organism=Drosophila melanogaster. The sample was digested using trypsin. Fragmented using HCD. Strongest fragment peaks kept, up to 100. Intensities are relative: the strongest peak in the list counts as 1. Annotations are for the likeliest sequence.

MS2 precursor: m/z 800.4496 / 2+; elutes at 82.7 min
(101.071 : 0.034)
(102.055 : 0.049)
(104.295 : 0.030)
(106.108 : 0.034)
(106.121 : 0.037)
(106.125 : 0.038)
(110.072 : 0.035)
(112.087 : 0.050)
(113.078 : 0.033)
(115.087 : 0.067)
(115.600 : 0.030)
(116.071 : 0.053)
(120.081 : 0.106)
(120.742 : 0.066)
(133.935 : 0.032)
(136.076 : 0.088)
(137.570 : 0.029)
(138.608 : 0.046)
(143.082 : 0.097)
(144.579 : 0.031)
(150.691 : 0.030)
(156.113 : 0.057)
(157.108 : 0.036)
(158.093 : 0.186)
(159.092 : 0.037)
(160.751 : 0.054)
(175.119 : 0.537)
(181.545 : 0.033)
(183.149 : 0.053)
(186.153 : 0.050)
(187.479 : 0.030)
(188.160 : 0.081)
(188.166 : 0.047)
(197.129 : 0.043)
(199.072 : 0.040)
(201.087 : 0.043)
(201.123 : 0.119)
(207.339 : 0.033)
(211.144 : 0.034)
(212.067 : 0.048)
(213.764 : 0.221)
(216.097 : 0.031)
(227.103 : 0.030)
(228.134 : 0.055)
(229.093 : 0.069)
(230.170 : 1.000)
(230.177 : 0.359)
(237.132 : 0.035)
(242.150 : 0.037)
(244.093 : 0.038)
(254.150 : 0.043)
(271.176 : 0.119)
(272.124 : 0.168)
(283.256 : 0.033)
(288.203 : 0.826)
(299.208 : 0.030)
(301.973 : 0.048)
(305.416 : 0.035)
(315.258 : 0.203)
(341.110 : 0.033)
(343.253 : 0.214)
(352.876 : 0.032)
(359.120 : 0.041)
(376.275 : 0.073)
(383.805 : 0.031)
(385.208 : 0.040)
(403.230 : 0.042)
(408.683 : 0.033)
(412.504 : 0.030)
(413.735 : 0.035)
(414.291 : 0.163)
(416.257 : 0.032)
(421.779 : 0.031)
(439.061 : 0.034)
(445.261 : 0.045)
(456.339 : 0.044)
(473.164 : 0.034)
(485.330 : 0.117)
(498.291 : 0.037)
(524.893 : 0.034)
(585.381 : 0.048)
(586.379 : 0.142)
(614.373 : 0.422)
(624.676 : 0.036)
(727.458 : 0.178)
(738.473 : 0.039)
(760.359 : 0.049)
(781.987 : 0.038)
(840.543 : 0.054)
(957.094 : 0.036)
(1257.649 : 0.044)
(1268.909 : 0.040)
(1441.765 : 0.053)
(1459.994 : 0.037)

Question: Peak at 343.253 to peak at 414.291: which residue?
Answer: The gap comes to 71.038. The residue that fits is alanine (A), residue mass 71.037.

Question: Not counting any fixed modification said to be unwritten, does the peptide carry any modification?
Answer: Yes, specifically a TMT 6/10/11-plex tag on the N-terminus.

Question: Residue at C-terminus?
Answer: Arginine (R)

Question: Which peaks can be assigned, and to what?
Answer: 102.055 (immonium E), 112.087 (immonium R-NH3), 157.108 (y1-H2O), 158.093 (y1-NH3), 175.119 (y1), 230.170 (cleaved tag), 271.176 (y2-NH3), 272.124 (int AAE), 288.203 (y2), 315.258 (a1), 341.110 (int NED-H2O), 343.253 (b1), 359.120 (int NED), 385.208 (int AAEI), 403.230 (y3), 414.291 (b2), 473.164 (int NNED), 485.330 (b3), 586.379 (a4), 614.373 (b4), 727.458 (b5), 760.359 (y6), 840.543 (b6), 1257.649 (y11)

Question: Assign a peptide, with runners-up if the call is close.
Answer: [+229.1629]-IAAEILNNEDLR, 99%